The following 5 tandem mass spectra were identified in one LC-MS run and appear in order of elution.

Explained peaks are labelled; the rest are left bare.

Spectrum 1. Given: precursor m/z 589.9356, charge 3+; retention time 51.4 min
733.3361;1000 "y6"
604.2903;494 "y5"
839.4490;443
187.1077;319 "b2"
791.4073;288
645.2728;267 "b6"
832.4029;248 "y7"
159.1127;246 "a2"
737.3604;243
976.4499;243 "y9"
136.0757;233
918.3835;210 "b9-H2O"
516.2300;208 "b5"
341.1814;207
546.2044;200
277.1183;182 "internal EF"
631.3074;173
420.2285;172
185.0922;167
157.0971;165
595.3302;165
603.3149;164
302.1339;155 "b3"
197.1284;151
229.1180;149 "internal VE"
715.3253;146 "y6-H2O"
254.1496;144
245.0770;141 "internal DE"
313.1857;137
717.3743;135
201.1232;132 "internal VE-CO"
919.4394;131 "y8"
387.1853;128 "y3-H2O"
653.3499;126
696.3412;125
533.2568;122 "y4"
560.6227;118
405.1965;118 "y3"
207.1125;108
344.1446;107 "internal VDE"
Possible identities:
* VSDVDEFGSVEAQEEK, 99%
Explained intensity: 56%; Backbone bonds with an ion: 11 of 15; Order taken from the database: V1-S2, V4-D5, E14-K16

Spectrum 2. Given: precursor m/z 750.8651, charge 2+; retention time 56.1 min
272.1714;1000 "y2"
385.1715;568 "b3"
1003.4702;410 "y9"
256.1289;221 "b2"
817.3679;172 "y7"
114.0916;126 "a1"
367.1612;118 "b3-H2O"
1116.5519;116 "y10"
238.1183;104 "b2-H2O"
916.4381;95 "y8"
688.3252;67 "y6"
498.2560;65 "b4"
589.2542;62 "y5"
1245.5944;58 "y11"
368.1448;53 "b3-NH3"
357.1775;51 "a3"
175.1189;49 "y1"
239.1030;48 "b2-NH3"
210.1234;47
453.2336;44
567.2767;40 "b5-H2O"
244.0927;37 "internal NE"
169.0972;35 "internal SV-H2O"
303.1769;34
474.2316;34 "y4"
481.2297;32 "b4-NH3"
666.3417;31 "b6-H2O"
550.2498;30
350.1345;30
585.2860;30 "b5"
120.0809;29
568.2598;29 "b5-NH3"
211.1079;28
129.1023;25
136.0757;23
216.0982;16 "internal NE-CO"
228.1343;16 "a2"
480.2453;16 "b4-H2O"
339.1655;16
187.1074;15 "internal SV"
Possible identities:
* [Acetyl]-VNEISVEVDSDPR, 99%
Explained intensity: 92%; Backbone bonds with an ion: 10 of 12; Order taken from the database: V1-N2, S10-D11

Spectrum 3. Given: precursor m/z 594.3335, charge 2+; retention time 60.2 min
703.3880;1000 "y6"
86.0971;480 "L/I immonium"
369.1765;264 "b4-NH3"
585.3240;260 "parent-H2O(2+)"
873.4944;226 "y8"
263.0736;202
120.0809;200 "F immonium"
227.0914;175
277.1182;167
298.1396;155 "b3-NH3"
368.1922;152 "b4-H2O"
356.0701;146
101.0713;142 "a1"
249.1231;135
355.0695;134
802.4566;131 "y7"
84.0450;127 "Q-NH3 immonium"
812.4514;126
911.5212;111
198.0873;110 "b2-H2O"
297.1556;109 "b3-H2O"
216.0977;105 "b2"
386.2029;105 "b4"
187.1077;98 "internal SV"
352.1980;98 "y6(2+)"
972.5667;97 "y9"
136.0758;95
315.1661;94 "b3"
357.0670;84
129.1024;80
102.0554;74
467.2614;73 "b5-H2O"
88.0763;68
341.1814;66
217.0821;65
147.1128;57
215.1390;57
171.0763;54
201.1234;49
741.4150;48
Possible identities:
* QSVAVPLGNFR, 90%
Explained intensity: 67%; Backbone bonds with an ion: 4 of 10; Order taken from the database: Q1-S2, P6-R11

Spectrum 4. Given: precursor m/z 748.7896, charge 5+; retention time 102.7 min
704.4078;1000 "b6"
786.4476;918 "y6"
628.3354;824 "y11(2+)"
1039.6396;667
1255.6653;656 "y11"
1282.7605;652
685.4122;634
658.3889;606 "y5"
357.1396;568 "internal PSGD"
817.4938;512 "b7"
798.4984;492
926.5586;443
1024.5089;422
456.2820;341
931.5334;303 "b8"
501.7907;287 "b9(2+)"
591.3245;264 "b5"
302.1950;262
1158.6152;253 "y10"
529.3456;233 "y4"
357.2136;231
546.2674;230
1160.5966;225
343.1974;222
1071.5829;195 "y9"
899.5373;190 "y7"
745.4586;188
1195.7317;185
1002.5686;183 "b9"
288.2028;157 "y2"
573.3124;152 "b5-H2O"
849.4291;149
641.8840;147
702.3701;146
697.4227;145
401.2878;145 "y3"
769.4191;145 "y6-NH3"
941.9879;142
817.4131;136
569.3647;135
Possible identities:
* RVYATILNAGTNTDGFKEQGVTFPSGDIQEQLIR with an M+1 precursor, 90%
Explained intensity: 55%; Backbone bonds with an ion: 14 of 33; Order taken from the database: R1-T5, G10-F23, G26-D27, I33-R34

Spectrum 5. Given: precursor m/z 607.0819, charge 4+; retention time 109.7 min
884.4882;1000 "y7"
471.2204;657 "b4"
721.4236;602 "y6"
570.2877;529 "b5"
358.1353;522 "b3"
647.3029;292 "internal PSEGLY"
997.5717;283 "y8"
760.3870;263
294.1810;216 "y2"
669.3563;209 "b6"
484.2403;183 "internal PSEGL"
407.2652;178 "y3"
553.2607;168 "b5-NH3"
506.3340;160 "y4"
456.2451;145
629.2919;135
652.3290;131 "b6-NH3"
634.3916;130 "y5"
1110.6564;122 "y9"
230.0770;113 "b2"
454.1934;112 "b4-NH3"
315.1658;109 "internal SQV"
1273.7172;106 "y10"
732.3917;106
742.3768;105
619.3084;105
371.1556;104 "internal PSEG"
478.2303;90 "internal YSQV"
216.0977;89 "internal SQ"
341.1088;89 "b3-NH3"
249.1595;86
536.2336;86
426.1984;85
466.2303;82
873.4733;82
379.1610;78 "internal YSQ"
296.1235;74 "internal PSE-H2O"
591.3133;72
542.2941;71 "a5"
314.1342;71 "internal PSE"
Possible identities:
* DNQLVVPSEGLYLIYSQVLFK, 99%
Explained intensity: 83%; Backbone bonds with an ion: 14 of 20; Order taken from the database: D1-N2, P7-L11, F20-K21

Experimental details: The biological source of the sample is Homo sapiens. SILAC-labelled A549 cells stimulated with TNF-alpha; tryptic digests enriched for phosphopeptides (TiO2) or diGly peptides (anti-K-GG, SCX fractions); FLAG-TNF receptor complex pull-downs separated by SDS-PAGE with in-gel digestion; LC-MS/MS on Q Exactive. The sample: strain: A549; material: cells; treatment: TNF-alpha; extract: FLAG-TNF receptor complex pull-down, in-gel digestion; method: SILAC labelling; fraction: 1. Protease used: trypsin. Fragmentation type: HCD.